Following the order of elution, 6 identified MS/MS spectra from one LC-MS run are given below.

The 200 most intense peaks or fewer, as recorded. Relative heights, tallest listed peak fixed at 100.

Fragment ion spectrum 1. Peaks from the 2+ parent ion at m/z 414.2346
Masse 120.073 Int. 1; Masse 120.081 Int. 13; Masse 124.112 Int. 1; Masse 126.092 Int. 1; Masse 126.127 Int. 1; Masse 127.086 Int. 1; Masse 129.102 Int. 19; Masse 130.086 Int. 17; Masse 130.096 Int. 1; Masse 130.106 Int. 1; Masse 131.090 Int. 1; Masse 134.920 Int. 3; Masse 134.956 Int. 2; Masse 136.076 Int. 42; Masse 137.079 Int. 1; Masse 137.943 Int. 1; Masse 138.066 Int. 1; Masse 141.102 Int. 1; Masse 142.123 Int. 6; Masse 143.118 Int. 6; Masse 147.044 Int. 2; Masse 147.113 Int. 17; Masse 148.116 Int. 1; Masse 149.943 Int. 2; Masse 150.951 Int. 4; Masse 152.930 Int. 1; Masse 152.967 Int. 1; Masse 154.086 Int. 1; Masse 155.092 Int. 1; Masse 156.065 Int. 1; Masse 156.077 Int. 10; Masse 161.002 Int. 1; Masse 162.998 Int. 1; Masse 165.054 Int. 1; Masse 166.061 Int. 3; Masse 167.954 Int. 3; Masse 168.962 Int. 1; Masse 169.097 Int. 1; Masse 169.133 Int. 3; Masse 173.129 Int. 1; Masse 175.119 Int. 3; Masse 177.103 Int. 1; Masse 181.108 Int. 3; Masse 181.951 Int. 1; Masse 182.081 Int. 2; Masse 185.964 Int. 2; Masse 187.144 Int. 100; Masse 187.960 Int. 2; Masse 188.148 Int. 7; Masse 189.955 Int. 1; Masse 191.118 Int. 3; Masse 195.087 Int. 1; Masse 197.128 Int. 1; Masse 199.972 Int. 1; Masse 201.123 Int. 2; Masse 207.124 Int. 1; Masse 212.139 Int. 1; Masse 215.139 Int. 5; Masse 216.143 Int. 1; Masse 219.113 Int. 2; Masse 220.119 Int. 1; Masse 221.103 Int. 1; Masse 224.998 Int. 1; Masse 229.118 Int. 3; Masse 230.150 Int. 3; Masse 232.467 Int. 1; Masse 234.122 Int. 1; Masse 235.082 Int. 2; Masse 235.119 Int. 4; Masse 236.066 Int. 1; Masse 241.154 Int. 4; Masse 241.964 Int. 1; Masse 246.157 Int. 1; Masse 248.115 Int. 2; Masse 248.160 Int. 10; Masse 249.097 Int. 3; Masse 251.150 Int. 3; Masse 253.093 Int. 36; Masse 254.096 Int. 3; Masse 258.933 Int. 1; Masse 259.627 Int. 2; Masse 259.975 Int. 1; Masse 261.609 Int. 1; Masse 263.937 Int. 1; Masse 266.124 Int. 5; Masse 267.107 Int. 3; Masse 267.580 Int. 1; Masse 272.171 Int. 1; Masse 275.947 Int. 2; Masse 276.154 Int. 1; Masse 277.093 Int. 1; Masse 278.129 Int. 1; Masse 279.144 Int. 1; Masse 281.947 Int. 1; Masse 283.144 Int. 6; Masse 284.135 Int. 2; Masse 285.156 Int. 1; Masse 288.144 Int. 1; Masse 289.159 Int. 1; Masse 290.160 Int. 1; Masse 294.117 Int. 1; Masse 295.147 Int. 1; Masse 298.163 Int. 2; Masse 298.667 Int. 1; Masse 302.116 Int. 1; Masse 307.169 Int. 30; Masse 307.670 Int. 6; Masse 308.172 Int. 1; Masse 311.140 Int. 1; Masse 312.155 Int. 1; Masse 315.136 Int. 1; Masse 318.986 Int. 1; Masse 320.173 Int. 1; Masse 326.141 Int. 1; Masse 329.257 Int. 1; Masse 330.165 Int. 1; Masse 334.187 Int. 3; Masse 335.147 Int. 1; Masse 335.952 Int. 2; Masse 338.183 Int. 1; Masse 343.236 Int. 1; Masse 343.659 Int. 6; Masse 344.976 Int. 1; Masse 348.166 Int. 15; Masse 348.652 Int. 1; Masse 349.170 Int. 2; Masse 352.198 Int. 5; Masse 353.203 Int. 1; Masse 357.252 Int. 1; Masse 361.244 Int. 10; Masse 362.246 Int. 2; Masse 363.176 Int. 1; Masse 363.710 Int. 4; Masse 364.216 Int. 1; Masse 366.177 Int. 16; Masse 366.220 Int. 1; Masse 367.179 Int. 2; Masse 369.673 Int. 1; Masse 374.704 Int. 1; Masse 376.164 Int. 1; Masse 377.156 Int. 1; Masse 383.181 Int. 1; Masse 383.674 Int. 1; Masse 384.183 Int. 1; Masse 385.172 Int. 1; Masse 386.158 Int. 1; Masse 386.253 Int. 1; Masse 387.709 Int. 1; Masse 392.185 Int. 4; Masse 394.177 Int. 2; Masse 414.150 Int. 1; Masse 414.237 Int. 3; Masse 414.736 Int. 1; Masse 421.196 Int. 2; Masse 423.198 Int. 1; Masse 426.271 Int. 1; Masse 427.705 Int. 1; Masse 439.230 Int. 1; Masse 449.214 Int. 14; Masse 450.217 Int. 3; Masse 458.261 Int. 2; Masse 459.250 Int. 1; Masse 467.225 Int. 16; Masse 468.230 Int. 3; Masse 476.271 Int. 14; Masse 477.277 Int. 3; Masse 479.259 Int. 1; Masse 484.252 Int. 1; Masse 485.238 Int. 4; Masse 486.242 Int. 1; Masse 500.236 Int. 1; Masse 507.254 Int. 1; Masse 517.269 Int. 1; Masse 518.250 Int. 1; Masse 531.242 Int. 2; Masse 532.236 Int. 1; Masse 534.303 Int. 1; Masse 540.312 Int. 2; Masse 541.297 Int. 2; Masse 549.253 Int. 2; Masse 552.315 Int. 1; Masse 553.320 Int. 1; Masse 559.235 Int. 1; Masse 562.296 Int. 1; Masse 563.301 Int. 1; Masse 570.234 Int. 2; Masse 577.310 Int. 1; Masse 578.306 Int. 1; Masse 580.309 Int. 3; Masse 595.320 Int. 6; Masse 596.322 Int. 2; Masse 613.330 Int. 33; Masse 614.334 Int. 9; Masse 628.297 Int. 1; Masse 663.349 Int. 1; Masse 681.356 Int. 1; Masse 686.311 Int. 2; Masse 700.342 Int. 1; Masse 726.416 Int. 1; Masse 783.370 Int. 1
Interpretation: TIHDLTK
Estimated confidence: secure
Theoretical neutral mass: 826.4549 Da; Species: Echinicola pacifica; Measured neutral mass: 826.455 Da
Marked peaks:
y1-H2O 129.102
y1-NH3 130.086
y1-H2O 13C 130.106
y1-NH3 13C 131.090
y1 147.113
y1 13C 148.116
a2 187.144
a2 13C 188.148
b2-H2O 197.128
internal DL-CO 201.123
b2 215.139
b2 13C 216.143
internal DL 229.118
y2-H2O 230.150
y2 248.160
internal IH 251.150
internal HD 253.093
internal HD 13C 254.096
y5-H2O^2+ 298.163
y5-H2O^2+ 13C 298.667
y5^2+ 307.169
y5^2+ 13C 307.670
y5^2+ 13C2 308.172
internal DLT-H2O 312.155
internal DLT 330.165
b3-H2O 334.187
y3-H2O 343.236
b3 352.198
b3 13C 353.203
y3 361.244
y3 13C 362.246
y6^2+ 363.710
internal IHD 366.177
internal IHD 13C 367.179
precursor^2+ 414.237
precursor^2+ 13C 414.736
a4 439.230
b4-H2O 449.214
b4-H2O 13C 450.217
y4-H2O 458.261
y4-NH3 459.250
b4 467.225
b4 13C 468.230
y4 476.271
y4 13C 477.277
internal IHDL 479.259
a5 552.315
a5 13C 553.320
b5-H2O 562.296
b5-H2O 13C 563.301
b5 580.309
y5-H2O 595.320
y5-H2O 13C 596.322
y5 613.330
y5 13C 614.334
b6-H2O 663.349
b6 681.356
y6 726.416

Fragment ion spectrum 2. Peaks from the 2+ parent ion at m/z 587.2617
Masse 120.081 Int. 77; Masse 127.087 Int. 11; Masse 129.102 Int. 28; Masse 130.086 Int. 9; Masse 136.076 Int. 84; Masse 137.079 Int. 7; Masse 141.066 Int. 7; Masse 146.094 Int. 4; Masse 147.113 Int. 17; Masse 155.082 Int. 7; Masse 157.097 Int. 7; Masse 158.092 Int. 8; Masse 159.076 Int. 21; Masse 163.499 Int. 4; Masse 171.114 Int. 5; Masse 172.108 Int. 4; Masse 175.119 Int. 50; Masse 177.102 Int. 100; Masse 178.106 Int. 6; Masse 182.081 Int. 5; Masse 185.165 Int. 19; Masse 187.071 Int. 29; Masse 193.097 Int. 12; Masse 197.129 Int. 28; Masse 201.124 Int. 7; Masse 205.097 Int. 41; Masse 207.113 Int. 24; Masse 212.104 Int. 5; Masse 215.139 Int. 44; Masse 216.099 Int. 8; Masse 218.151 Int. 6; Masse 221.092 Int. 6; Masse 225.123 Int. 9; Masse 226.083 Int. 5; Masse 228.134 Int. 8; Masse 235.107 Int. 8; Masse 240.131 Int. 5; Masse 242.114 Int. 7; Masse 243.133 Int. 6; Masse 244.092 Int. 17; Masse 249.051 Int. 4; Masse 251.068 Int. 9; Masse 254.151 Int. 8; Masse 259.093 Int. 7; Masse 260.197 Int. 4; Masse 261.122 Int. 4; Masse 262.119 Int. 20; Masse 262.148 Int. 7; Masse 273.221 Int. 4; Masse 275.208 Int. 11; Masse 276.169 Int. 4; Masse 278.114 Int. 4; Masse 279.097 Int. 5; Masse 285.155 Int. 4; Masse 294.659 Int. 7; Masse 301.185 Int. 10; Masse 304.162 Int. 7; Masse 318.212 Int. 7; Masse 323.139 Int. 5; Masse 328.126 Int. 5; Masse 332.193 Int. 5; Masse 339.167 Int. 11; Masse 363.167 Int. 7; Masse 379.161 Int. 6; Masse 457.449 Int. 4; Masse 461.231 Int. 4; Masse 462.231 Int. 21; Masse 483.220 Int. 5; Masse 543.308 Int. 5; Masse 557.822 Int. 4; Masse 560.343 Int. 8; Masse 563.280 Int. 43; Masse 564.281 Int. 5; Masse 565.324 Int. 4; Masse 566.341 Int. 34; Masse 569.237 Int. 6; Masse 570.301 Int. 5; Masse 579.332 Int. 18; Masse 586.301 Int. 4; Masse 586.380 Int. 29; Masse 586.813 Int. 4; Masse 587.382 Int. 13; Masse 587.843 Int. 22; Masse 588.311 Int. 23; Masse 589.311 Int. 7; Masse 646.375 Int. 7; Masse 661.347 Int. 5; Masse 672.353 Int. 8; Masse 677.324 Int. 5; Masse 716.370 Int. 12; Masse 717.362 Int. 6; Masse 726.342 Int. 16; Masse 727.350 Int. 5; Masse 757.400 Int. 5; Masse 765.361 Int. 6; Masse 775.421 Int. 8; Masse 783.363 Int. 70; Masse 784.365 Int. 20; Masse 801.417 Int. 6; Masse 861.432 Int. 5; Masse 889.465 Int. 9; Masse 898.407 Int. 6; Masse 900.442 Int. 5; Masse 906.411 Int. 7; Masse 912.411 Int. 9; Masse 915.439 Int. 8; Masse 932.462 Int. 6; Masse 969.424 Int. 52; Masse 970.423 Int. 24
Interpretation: GFGEGYTSAER
Estimated confidence: secure
Theoretical neutral mass: 1172.5098 Da; Species: Echinicola pacifica; Measured neutral mass: 1172.509 Da
Marked peaks:
imm F 120.081
imm Y 136.076
imm Y 13C 137.079
internal SA-H2O 141.066
y1-NH3 158.092
internal SA 159.076
y1 175.119
a2 177.102
a2 13C 178.106
internal GE 187.071
internal GY-CO 193.097
b2 205.097
internal GY 221.092
internal GEG-H2O 226.083
internal GEG 244.092
b3 262.119
y2 304.162
y4 462.231
y5 563.280
y5 13C 564.281
y6 726.342
y6 13C 727.350
y7 783.363
y7 13C 784.365
y8 912.411
y9 969.424
y9 13C 970.423

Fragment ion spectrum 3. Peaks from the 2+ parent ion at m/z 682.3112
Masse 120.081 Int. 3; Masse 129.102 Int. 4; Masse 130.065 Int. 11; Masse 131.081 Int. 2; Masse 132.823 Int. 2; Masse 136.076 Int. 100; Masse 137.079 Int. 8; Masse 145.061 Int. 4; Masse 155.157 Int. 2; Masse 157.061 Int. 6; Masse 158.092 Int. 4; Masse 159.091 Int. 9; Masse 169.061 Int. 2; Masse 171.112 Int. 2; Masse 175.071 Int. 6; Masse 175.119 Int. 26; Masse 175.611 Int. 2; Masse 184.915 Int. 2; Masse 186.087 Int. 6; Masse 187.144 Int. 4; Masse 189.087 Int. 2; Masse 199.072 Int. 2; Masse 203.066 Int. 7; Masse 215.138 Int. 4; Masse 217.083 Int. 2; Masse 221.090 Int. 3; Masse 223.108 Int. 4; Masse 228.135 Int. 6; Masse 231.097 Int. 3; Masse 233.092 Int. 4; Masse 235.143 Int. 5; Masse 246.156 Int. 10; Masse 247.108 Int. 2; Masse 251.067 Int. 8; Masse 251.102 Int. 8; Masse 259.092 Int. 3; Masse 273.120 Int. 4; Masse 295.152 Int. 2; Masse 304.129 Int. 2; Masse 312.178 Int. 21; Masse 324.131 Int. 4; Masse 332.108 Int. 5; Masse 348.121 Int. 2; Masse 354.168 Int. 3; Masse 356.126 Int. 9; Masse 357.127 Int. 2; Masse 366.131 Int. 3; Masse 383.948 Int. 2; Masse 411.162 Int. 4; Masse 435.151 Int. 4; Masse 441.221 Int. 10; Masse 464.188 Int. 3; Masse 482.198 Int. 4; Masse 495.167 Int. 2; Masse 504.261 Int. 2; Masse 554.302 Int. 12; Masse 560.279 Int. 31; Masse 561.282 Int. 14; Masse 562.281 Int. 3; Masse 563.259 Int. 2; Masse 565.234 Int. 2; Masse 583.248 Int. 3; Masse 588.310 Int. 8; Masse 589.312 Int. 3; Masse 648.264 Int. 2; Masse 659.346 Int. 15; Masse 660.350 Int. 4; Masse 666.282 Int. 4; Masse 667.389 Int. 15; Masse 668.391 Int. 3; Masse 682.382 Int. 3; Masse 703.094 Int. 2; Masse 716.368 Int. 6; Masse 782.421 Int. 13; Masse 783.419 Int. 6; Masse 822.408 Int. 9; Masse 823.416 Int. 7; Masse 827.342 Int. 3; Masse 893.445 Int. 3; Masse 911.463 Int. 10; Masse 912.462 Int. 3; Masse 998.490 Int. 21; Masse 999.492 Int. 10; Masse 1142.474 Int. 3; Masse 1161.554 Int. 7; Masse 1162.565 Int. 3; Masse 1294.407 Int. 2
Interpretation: SDYSEDLLEHR
Estimated confidence: secure
Theoretical neutral mass: 1362.6052 Da; Species: Echinicola pacifica; Measured neutral mass: 1362.608 Da
Marked peaks:
imm Y 136.076
imm Y 13C 137.079
y1-NH3 158.092
a2 175.071
y1 175.119
internal SE-CO 189.087
internal SE-H2O 199.072
b2 203.066
internal SE 217.083
internal YS-CO 223.108
internal YS-H2O 233.092
internal YS 251.102
y2-NH3 295.152
y2 312.178
internal SED 332.108
b3-H2O 348.121
b3 366.131
b4-H2O 435.151
y3 441.221
y4 554.302
y5 667.389
y5 13C 668.391
y6 782.421
y6 13C 783.419
y7-H2O 893.445
y7 911.463
y7 13C 912.462
y8 998.490
y8 13C 999.492
y9 1161.554
y9 13C 1162.565

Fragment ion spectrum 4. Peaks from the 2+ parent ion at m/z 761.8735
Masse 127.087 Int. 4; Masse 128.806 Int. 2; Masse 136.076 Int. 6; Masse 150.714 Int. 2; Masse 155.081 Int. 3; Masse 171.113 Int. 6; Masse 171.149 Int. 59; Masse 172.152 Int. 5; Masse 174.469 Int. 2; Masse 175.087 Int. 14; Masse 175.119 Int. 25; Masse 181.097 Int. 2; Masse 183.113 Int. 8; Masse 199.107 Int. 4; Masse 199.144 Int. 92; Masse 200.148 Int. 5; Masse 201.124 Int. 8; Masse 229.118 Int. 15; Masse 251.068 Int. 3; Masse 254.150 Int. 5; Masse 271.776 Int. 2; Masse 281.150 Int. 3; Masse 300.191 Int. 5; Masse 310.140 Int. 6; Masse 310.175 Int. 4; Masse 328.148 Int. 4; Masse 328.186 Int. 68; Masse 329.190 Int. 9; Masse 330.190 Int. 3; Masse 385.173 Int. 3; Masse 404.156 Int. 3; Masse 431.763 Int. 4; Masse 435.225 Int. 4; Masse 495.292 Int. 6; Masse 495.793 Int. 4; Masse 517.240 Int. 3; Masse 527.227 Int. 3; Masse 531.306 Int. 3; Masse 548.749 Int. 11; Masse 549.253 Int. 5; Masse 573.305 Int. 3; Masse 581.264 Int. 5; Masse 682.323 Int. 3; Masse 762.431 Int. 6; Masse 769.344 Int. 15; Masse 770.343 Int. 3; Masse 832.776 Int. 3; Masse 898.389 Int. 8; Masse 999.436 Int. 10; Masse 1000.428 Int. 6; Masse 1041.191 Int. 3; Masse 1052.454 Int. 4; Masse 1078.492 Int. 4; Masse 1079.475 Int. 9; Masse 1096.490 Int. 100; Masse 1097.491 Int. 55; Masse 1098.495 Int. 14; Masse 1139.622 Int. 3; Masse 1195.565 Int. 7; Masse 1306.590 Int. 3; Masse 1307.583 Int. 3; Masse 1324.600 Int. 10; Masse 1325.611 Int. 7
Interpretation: VVEVPTESTGSFDR
Estimated confidence: secure
Theoretical neutral mass: 1521.7311 Da; Species: Salpingoeca rosetta; Measured neutral mass: 1521.732 Da
Marked peaks:
internal PT-CO 171.113
a2 171.149
a2 13C 172.152
y1 175.119
internal PT-H2O 181.097
internal PT 199.107
b2 199.144
b2 13C 200.148
internal VE-CO 201.124
internal VE 229.118
a3 300.191
internal PTE-H2O 310.140
b3-H2O 310.175
internal PTE 328.148
b3 328.186
b3 13C 329.190
b3 13C2 330.190
y7^2+ 385.173
y10^2+ 548.749
y10^2+ 13C 549.253
y5 581.264
y7 769.344
y7 13C 770.343
y8 898.389
y9 999.436
y10 1096.490
y10 13C 1097.491
y10 13C2 1098.495
y11 1195.565
y12-H2O 1306.590
y12-NH3 1307.583
y12 1324.600
y12 13C 1325.611

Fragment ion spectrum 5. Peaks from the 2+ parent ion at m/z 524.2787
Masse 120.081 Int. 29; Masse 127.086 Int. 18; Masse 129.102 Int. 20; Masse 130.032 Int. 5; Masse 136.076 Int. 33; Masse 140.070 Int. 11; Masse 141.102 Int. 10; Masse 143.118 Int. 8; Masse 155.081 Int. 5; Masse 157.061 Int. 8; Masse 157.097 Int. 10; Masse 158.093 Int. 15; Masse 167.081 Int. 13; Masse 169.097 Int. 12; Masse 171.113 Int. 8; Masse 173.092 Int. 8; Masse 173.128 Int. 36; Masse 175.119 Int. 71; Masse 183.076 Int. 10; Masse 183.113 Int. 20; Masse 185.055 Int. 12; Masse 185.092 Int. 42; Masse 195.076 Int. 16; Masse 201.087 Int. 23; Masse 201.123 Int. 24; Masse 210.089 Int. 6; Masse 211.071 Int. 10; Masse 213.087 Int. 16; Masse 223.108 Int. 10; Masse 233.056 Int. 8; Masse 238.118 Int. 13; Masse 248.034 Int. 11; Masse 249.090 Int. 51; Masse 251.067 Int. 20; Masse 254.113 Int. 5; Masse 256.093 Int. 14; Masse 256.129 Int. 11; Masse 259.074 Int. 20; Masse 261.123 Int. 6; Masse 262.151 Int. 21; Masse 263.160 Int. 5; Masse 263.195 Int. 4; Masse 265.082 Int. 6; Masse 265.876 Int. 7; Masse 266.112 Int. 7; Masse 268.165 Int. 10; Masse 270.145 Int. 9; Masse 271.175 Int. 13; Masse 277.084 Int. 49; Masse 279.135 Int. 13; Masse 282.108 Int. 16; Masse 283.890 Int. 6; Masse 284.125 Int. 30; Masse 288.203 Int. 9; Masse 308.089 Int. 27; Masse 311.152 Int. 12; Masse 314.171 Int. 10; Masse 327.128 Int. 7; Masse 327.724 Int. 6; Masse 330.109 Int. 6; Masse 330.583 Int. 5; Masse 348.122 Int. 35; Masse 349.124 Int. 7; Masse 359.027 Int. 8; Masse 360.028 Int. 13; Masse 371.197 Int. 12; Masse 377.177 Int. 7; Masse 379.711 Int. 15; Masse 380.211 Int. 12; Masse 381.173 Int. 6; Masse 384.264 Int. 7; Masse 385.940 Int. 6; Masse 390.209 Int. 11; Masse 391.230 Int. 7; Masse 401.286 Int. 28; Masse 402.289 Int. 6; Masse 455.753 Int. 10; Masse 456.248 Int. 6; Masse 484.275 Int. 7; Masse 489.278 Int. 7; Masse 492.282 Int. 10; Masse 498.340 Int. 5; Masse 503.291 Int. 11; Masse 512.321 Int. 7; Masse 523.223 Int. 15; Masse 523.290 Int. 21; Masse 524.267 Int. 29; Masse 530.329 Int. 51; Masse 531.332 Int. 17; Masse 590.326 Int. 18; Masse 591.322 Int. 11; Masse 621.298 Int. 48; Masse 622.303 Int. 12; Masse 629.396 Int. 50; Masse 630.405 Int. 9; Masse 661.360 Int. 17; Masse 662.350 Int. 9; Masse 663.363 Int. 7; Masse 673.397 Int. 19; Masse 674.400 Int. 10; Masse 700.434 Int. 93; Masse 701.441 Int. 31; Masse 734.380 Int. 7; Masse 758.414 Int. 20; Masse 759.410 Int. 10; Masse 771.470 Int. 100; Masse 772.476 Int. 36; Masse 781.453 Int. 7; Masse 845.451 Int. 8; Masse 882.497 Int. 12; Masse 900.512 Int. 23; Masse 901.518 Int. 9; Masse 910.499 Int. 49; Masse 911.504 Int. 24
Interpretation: M[Oxidation]EAAVELLR
Estimated confidence: secure
Theoretical neutral mass: 1046.5430 Da; Measured neutral mass: 1046.543 Da
Marked peaks:
y1-NH3 158.093
y1 175.119
b2-CH4SO 213.087
a2 249.090
b2-H2O 259.074
y2-NH3 271.175
b2 277.084
b3-CH4SO 284.125
y2 288.203
b3-H2O 330.109
b3 348.122
b3 13C 349.124
y3-NH3 384.264
y3 401.286
y3 13C 402.289
precursor-CH4SO^2+ 492.282
y4-H2O 512.321
y4 530.329
y4 13C 531.332
y5 629.396
y5 13C 630.405
y6 700.434
y6 13C 701.441
y7 771.470
y7 13C 772.476
y8-H2O 882.497
y8 900.512
y8 13C 901.518
Another precursor seems to contribute: LSSPATLNSR (2+, m/z 523.29): b2 201.123, y2 262.151, b5 456.248, y4 489.278, y5 590.326, y6 661.360, y7 758.414, y8 845.451

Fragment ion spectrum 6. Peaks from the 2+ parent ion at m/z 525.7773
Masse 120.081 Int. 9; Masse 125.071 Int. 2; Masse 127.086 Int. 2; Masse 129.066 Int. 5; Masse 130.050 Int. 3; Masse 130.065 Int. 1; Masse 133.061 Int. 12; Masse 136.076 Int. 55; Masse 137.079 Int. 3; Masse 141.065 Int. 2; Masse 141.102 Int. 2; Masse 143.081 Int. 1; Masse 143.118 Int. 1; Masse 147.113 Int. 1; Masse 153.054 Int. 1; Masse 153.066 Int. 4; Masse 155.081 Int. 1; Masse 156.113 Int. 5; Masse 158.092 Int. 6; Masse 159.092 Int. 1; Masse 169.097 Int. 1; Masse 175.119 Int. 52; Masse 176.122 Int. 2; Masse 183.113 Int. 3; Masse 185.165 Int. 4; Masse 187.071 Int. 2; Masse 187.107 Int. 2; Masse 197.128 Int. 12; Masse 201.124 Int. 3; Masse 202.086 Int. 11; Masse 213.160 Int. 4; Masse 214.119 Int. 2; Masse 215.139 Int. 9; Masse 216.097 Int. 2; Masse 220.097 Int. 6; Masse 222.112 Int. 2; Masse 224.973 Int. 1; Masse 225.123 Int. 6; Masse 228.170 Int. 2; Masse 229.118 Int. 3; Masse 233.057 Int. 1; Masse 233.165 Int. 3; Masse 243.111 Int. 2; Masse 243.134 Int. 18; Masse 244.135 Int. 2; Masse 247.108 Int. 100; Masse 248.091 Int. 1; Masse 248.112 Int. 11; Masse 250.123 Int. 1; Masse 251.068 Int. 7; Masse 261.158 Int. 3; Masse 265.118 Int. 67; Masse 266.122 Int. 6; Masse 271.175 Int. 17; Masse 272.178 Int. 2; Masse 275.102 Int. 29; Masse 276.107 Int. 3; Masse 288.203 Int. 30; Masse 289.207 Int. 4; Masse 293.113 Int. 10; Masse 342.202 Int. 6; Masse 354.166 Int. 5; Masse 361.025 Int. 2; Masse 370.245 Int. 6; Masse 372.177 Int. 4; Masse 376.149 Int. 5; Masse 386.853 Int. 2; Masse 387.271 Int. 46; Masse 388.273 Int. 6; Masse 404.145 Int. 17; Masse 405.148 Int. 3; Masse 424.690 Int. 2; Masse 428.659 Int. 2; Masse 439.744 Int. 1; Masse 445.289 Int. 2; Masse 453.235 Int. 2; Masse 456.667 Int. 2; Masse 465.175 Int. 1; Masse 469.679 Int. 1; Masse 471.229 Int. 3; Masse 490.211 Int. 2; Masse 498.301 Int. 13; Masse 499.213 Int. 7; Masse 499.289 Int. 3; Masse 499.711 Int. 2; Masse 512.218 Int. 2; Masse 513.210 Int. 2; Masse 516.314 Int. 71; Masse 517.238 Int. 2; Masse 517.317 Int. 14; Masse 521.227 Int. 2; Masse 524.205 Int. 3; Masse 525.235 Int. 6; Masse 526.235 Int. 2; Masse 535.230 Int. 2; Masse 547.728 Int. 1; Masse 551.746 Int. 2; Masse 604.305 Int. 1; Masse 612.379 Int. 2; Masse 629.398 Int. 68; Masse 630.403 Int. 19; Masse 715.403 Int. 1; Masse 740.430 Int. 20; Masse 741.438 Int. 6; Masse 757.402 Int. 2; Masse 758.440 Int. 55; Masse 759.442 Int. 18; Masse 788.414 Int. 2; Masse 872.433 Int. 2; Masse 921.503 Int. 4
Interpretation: EYELEVLR
Estimated confidence: secure
Theoretical neutral mass: 1049.5393 Da; Species: Echinicola pacifica; Measured neutral mass: 1049.540 Da
Marked peaks:
imm Y 136.076
imm Y 13C 137.079
y1-NH3 158.092
y1 175.119
y1 13C 176.122
internal VL-CO 185.165
internal EV-CO 201.124
internal VL 213.160
internal EL-CO 215.139
internal EL-H2O 225.123
internal EV 229.118
internal EL 243.134
internal EL 13C 244.135
a2 265.118
a2 13C 266.122
y2-NH3 271.175
y2-NH3 13C 272.178
b2-H2O 275.102
b2-H2O 13C 276.107
y2 288.203
y2 13C 289.207
b2 293.113
internal LEV 342.202
internal ELE-H2O 354.166
y3-NH3 370.245
internal ELE 372.177
y3 387.271
y3 13C 388.273
b3-H2O 404.145
b3-H2O 13C 405.148
y4-H2O 498.301
y4-NH3 499.289
y4 516.314
y4 13C 517.317
y5 629.398
y5 13C 630.403
y6-H2O 740.430
y6-H2O 13C 741.438
y6 758.440
y6 13C 759.442
y7 921.503

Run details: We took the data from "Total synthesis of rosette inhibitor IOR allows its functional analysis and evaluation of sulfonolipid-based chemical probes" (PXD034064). The study examines the function and protein binding partners of the bacterial sulfonolipid IOR-1A, an inhibitor of rosette formation in the choanoflagellate Salpingoeca rosetta. Synthetic photoaffinity IOR probes were applied to live cells or lysates of S. rosetta and of the bacteria Algoriphagus machipongonensis and Echinicola pacifica. After UV crosslinking, probe-bound proteins were enriched and identified by chemical proteomics. Photoaffinity probe (7.5 µM) labelling with UV crosslinking, then click chemistry to biotin-TAMRA. Streptavidin enrichment with on-bead trypsin/Lys-C digestion, or in-gel digestion. Nano-LC on a 50 cm C18 column, DDA on Q Exactive Plus/HF. Proteins were cut into peptides with trypsin.